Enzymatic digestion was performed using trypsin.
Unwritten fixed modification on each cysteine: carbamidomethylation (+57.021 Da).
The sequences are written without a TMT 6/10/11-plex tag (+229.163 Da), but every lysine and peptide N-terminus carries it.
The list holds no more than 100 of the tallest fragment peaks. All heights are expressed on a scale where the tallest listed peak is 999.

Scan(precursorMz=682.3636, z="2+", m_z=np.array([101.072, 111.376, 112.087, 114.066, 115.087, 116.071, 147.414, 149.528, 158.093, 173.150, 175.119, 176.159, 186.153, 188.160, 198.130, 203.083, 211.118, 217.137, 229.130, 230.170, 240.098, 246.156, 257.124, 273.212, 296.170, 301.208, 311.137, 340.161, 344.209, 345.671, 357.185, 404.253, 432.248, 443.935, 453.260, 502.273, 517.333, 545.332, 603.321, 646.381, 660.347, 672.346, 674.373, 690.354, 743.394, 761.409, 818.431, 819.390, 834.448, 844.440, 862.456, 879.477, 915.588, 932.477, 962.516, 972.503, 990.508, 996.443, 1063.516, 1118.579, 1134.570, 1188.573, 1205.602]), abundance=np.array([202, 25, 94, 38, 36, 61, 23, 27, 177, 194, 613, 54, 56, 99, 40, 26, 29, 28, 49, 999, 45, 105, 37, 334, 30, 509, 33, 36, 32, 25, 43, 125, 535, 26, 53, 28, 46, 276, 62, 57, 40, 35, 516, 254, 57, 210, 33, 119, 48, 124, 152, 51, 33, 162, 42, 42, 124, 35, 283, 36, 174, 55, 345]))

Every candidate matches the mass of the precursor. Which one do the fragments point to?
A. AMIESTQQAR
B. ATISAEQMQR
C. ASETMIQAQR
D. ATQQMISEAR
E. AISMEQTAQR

The peptide is AMIESTQQAR (A).

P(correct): 0.99
Labelled peaks: 230.170 = whole tag | 175.119 = y1 | 432.248 = b2 | 674.373 = b4 | 301.208 = b1 | 273.212 = a1 | 1063.516 = y9 | 545.332 = b3 | 690.354 = y6 | 761.409 = b5 | 101.072 = imm(Q) | 158.093 = y1-NH3 | 932.477 = y8 | 862.456 = b6 | 404.253 = a2 | 990.508 = b7 | 844.440 = b6-H2O | 819.390 = y7 | 246.156 = y2 | 112.087 = imm(R-NH3) | 603.321 = y5 | 743.394 = b5-H2O | 646.381 = a4 | 229.130 = y2-NH3 | 517.333 = a3 | 357.185 = y3-NH3 | 962.516 = a7 | 972.503 = b7-H2O | 257.124 = QQ internal | 1118.579 = b8 | 672.346 = y6-H2O | 502.273 = y4